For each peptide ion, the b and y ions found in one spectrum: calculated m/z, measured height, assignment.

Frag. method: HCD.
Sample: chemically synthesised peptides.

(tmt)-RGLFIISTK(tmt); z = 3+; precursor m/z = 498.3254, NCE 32
193.639 : 2.0 b1++, 222.150 : 2.0 b2++, 239.165 : 1.0 y2++, 278.692 : 2.0 b3++, 282.681 : 1.0 y3++, 339.223 : 2.0 y4++
352.226 : 23.0 b4++, 376.276 : 23.0 y1+, 408.768 : 47.0 b5++, 465.310 : 47.0 b6++, 477.323 : 37.0 y2+, 508.826 : 17.0 b7++
556.377 : 1.0 b3+, 559.350 : 4.0 b8++, 564.355 : 100.0 y3+, 677.440 : 31.0 y4+, 703.445 : 13.0 b4+, 790.524 : 4.0 y5+
816.529 : 21.0 b5+, 929.613 : 4.0 b6+

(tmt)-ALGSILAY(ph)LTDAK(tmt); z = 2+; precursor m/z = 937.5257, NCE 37
301.207 : 61.0 b1+, 376.276 : 93.0 y1+, 414.291 : 30.0 b2+, 447.313 : 100.0 y2+, 471.313 : 19.0 b3+, 558.345 : 45.0 b4+
562.340 : 22.0 y3+, 663.387 : 18.0 y4+, 671.429 : 41.0 b5+, 776.472 : 10.0 y5+, 784.513 : 31.0 b6+, 855.550 : 21.0 b7+
1019.501 : 13.0 y6+, 1090.538 : 14.0 y7+, 1098.580 : 16.0 b8+, 1203.622 : 12.0 y8+, 1427.739 : 8.0 b11+

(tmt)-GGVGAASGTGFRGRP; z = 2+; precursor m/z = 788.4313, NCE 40
116.071 : 5.6 y1+, 272.172 : 8.3 y2+, 287.192 : 19.4 b1+, 329.193 : 27.8 y3+, 344.213 : 38.9 b2+, 443.282 : 36.1 b3+
500.303 : 27.8 b4+, 571.340 : 38.9 b5+, 624.338 : 22.2 b12++, 642.377 : 30.6 b6+, 652.849 : 13.9 b13++, 729.409 : 16.7 b7+
730.900 : 100.0 b14++, 786.431 : 11.1 b8+, 887.478 : 8.3 b9+, 944.500 : 13.9 b10+, 1091.568 : 11.1 b11+, 1133.581 : 5.6 y12+
1247.669 : 8.3 b12+, 1304.691 : 19.4 b13+

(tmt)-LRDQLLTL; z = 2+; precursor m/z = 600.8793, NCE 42
132.102 : 37.0 y1+, 233.150 : 70.0 y2+, 343.254 : 28.0 b1+, 371.724 : 100.0 b4++, 428.266 : 72.0 b5++, 484.808 : 69.0 b6++
535.332 : 22.0 b7++, 614.382 : 54.0 b3+, 742.441 : 24.0 b4+, 855.525 : 32.0 b5+

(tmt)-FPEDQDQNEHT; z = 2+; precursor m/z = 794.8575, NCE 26
257.124 : 47.0 y2+, 372.151 : 2.0 y6++, 377.239 : 47.0 b1+, 386.167 : 8.0 y3+, 500.210 : 7.0 y4+, 603.334 : 13.0 b3+
606.742 : 2.0 y10++, 628.269 : 14.0 y5+, 718.361 : 48.0 b4+, 735.328 : 100.0 b10++, 743.295 : 4.0 y6+, 846.419 : 15.0 b5+
871.354 : 15.0 y7+, 961.446 : 53.0 b6+, 986.381 : 5.0 y8+, 1089.505 : 22.0 b7+, 1203.548 : 26.0 b8+, 1212.476 : 43.0 y10+
1332.591 : 99.0 b9+

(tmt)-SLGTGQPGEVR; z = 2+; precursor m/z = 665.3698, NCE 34
175.119 : 41.0 y1+, 274.187 : 100.0 y2+, 317.202 : 32.0 b1+, 403.230 : 1.0 y3+, 430.286 : 21.0 b2+, 460.251 : 1.0 y4+
487.308 : 9.0 b3+, 557.304 : 22.0 y5+, 588.355 : 13.0 b4+, 645.377 : 11.0 b5+, 742.384 : 9.0 y7+, 773.435 : 63.0 b6+
843.432 : 4.0 y8+, 900.453 : 20.0 y9+, 927.510 : 3.0 b8+, 1013.537 : 12.0 y10+, 1056.552 : 31.0 b9+, 1155.621 : 7.0 b10+

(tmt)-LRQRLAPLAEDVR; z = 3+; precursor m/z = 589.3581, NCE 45
175.119 : 48.0 y1+, 250.181 : 1.0 b2++, 274.187 : 100.0 y2+, 343.254 : 4.0 b1+, 389.214 : 3.0 y3+, 392.261 : 3.0 b4++
448.803 : 2.0 b5++, 484.322 : 2.0 b6++, 499.355 : 2.0 b2+, 532.848 : 2.0 b7++, 589.294 : 5.0 y5+, 589.390 : 2.0 b8++
624.909 : 1.0 b9++, 627.414 : 2.0 b3+, 689.430 : 4.0 b10++, 746.943 : 5.0 b11++, 799.431 : 5.0 y7+, 870.468 : 2.0 y8+
983.552 : 2.0 y9+

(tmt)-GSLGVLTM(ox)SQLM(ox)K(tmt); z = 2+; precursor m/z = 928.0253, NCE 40
287.192 : 19.0 b1+, 374.224 : 52.0 b2+, 376.276 : 48.0 y1+, 487.308 : 38.0 b3+, 523.311 : 6.0 y2+, 544.329 : 98.0 b4+
636.395 : 4.0 y3+, 643.398 : 100.0 b5+, 756.482 : 57.0 b6+, 764.454 : 5.0 y4+, 851.486 : 4.0 y5+, 857.529 : 38.0 b7+
1004.565 : 2.0 b8+, 1091.597 : 2.0 b9+, 1219.655 : 3.0 b10+, 1332.740 : 2.0 b11+

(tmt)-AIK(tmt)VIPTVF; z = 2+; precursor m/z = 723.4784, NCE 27
166.086 : 1.0 y1+, 265.155 : 4.0 y2+, 301.207 : 4.0 b1+, 414.291 : 4.0 b2+, 435.812 : 10.0 b4++, 463.255 : 28.0 y4+
492.355 : 100.0 b5++, 540.881 : 3.0 b6++, 576.339 : 3.0 y5+, 591.405 : 30.0 b7++, 640.939 : 74.0 b8++, 771.549 : 2.0 b3+
870.618 : 6.0 b4+, 983.702 : 31.0 b5+, 1032.666 : 3.0 y7+, 1145.750 : 2.0 y8+

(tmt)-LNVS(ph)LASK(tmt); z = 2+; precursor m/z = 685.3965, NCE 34
343.254 : 86.0 b1+, 376.276 : 100.0 y1+, 457.297 : 65.0 b2+, 463.308 : 42.0 y2+, 534.345 : 42.0 y3+, 556.366 : 40.0 b3+
647.429 : 37.0 y4+, 814.427 : 7.0 y5+

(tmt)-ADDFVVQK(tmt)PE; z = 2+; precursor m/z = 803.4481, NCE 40
245.113 : 9.0 y2+, 301.207 : 23.0 b1+, 416.234 : 29.0 b2+, 531.261 : 100.0 b3+, 602.371 : 21.0 y3+, 678.330 : 57.0 b4+
681.395 : 20.0 b8++, 730.430 : 12.0 y4+, 777.398 : 59.0 b5+, 829.498 : 10.0 y5+, 876.466 : 34.0 b6+, 928.567 : 4.0 y6+
1004.525 : 23.0 b7+, 1075.635 : 4.0 y7+

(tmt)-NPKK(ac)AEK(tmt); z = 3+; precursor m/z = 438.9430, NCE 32
285.184 : 4.0 b3++, 344.213 : 50.0 b1+, 370.237 : 19.0 b4++, 373.734 : 13.0 y4++, 376.276 : 69.0 y1+, 405.755 : 14.0 b5++
470.277 : 3.0 b6++, 486.308 : 9.0 y6++, 505.318 : 100.0 y2+, 569.361 : 27.0 b3+, 576.355 : 96.0 y3+, 746.461 : 30.0 y4+

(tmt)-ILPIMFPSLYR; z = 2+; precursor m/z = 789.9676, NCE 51
175.119 : 50.0 y1+, 338.182 : 9.0 y2+, 343.254 : 100.0 b1+, 451.266 : 5.0 y3+, 456.338 : 69.0 b2+, 538.298 : 1.0 y4+
553.391 : 14.0 b3+, 635.351 : 11.0 y5+, 666.475 : 25.0 b4+, 782.420 : 4.0 y6+, 797.516 : 7.0 b5+, 913.460 : 2.0 y7+
1123.597 : 2.0 y9+

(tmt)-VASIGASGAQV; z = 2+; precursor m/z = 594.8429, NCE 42
118.086 : 7.0 y1+, 246.145 : 8.0 y2+, 329.239 : 31.0 b1+, 400.276 : 34.0 b2+, 487.308 : 77.0 b3+, 600.392 : 46.0 b4+
657.413 : 100.0 b5+, 728.450 : 35.0 b6+, 815.482 : 17.0 b7+, 872.504 : 26.0 b8+, 943.541 : 6.0 b9+